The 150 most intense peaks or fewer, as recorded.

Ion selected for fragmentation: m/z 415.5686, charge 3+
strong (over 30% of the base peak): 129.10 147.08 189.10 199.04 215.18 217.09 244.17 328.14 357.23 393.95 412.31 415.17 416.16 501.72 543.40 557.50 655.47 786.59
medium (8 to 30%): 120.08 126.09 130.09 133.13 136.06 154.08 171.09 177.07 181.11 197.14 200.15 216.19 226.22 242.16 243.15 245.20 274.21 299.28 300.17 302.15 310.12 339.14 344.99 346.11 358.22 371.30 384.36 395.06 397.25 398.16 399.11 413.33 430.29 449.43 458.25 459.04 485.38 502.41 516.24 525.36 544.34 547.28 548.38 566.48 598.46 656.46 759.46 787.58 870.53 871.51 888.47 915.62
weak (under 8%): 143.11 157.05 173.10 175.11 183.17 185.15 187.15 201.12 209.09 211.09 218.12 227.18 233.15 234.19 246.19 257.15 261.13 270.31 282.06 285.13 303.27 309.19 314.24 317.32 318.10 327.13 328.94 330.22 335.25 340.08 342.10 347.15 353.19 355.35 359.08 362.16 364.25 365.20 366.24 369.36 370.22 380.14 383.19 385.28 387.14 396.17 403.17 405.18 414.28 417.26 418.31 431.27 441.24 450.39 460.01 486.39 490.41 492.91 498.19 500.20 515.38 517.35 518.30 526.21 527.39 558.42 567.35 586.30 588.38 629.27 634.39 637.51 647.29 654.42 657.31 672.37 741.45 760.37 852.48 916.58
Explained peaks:
y1-H2O+ 129.10
y1+ 147.08
a2+ 215.18
b2+ 243.15
y2+ 244.17
a3+ 302.15
y6++ 328.14
b3+ 330.22
y3+ 357.23
y3+ M+1 358.22
y7++ 393.95
b4-H2O+ 441.24
y8++ 458.25
y4+ 485.38
y4+ M+1 486.39
y9++ or b9++ 501.72
y10++ 566.48
y5+ 598.46
b6+ 647.29
y6+ 655.47
y6+ M+1 656.46
y7+ 786.59
y7+ M+1 787.58
b8+ 888.47
y8+ 915.62
y8+ M+1 916.58
Likeliest peptide: IESEMGLKLPK (high)
Elemental formula: C55H97N13O17S; Theoretical neutral mass: 1243.6846 Da; Precursor mass error: -0.5 ppm; Explained intensity: 35%; Bond coverage: 10 of 10; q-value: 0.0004; Taxon: Ruminiclostridium cellulolyticum; Neutral mass: 1243.684 Da; Order taken from the database: none

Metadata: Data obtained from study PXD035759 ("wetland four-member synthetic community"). A four-species synthetic wetland community (cellulolytic fermenter, sulfate reducer, hydrogenotrophic and acetoclastic methanogens) was grown on cellulose for 7 days, with or without daily sulfate addition, to study cross-feeding and the response to sulfate intrusion. Recorded for this sample: organism: Ruminiclostridium cellulolyticum + Desulfovibrio vulgaris + Methanospirillum hungatei + Methanosaeta concilii; strain: H10 + Hildenborough + JF-1 + GP6; material: cells (quad-culture cell pellet); medium: modified VM medium with 10 g/L cellulose. Protein digestion was performed with trypsin. For these measurements the instrument was LTQ Orbitrap Elite and fragmentation was done by HCD. Fragment masses are of low resolution, good to about 0.5 m/z.